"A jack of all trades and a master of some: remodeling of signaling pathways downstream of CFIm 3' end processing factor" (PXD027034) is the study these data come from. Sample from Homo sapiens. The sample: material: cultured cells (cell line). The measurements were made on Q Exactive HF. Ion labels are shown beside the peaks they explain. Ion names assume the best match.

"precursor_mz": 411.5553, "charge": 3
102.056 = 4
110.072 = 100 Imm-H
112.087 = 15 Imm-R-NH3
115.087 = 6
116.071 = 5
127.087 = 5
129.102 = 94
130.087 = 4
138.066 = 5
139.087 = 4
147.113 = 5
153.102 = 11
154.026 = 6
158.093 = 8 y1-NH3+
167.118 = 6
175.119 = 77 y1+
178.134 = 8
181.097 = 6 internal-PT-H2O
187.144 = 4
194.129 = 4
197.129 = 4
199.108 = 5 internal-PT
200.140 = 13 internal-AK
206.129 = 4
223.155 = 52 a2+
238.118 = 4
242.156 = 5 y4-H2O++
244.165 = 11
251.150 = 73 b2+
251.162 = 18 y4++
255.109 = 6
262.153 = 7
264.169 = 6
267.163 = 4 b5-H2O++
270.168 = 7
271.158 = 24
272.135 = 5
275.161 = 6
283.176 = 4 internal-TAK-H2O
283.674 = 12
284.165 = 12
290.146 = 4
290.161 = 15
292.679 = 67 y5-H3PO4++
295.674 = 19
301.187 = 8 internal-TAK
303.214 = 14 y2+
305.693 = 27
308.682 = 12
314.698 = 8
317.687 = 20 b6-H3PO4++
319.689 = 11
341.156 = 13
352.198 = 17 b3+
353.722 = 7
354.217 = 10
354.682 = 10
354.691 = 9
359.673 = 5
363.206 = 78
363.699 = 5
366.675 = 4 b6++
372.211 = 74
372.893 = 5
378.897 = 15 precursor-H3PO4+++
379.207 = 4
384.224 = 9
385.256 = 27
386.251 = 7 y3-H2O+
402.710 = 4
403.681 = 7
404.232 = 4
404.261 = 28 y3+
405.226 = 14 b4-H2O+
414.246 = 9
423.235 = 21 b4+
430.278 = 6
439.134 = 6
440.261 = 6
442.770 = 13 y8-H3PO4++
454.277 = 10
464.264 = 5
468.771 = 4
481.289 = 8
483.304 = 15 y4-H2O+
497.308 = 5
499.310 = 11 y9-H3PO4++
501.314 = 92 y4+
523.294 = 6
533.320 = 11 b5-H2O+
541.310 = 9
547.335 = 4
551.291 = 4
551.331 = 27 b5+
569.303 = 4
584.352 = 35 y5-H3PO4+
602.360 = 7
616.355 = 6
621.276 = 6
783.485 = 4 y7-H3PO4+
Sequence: HLTAKT[Phospho]PTKR
Est. probability: 0.99
Mods: phosphorylation on T6
Chemical formula: C50H90N17O17P
Matched intensity: 52%
Cleavages seen: 8 of 9
Protein's organism: Homo sapiens
Stretches of unproven order: H1-L2